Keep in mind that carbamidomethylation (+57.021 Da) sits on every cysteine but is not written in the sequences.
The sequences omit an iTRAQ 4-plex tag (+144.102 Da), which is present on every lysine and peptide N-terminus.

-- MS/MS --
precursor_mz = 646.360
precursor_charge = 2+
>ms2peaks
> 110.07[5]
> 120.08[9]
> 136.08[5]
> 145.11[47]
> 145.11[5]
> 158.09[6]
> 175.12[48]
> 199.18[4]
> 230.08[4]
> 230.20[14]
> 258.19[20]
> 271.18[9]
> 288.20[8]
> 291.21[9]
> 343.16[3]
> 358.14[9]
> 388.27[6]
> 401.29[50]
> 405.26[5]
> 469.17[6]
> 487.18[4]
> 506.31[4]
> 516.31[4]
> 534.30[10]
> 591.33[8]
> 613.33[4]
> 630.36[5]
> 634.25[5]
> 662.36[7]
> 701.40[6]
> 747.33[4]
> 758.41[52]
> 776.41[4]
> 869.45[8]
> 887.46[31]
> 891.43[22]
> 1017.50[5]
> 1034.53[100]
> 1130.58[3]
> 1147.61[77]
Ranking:
- IFEGANDILR, probability 99%
Calculated monoisotopic mass: 1290.7054 Da
Explained intensity: 79%
Backbone bonds with an ion: 9 of 9
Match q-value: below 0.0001
Protein match: Very long-chain specific acyl-CoA dehydrogenase, mitochondrial (Acadvl, P50544)
Protein positions: 461-470
Precursor neutral mass: 1290.705 Da
Residues whose order the peaks leave open: none
Interpreted peaks: 120.08 imm F | 145.11 cleaved tag | 158.09 y1-NH3 | 175.12 y1 | 230.08 internal ND | 230.20 a1 | 258.19 b1 | 271.18 y2-NH3 | 288.20 y2 | 343.16 internal NDI | 358.14 internal GAND | 401.29 y3 | 405.26 b2 | 506.31 a3 | 516.31 y4 | 534.30 b3 | 591.33 b4 | 613.33 y5-NH3 | 630.36 y5 | 662.36 b5 | 701.40 y6 | 758.41 y7 | 776.41 b6 | 869.45 y8-H2O | 887.46 y8 | 891.43 b7 | 1017.50 y9-NH3 | 1034.53 y9

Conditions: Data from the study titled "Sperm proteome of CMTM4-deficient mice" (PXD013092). The sample comes from Mus musculus. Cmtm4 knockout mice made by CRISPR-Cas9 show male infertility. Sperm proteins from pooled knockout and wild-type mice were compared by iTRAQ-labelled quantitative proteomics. The sample: material: sperm; itraq mix: Cmtm4 knockout and wild type. The digestion used trypsin. These spectra were measured on Q Exactive.